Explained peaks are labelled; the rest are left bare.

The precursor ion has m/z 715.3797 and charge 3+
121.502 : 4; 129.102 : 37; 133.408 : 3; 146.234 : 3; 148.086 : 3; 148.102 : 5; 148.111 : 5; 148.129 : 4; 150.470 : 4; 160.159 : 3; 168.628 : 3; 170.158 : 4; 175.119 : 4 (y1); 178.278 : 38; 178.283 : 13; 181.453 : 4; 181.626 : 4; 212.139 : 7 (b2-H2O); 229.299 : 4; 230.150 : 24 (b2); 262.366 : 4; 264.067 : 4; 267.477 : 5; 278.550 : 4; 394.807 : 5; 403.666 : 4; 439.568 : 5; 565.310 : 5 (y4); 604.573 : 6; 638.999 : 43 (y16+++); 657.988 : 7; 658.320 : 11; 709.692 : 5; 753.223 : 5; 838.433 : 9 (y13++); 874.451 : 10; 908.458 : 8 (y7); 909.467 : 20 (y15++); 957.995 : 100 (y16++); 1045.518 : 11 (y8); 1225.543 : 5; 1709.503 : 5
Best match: TKPAAEQLFIHQNTLNYR 0.90
PTMs: none | Mass error: -0.1 ppm | Cleavages seen: 7 of 17 | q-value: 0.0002 | From protein: Proline-responsive transcriptional activator PutR (putR, P94393) | Protein's organism: Bacillus subtilis

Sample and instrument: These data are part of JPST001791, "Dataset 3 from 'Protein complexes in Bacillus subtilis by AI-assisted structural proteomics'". The biological source of the sample is Bacillus subtilis subsp. subtilis str. 168. Recorded for this sample: strain: 168; material: cells, soluble proteome; treatment: in-cell crosslinking with DSSO; extract: crosslinked peptides enriched by cation exchange and size exclusion chromatography. Enzymatic digestion was performed using trypsin. Instrument: Orbitrap Fusion Lumos.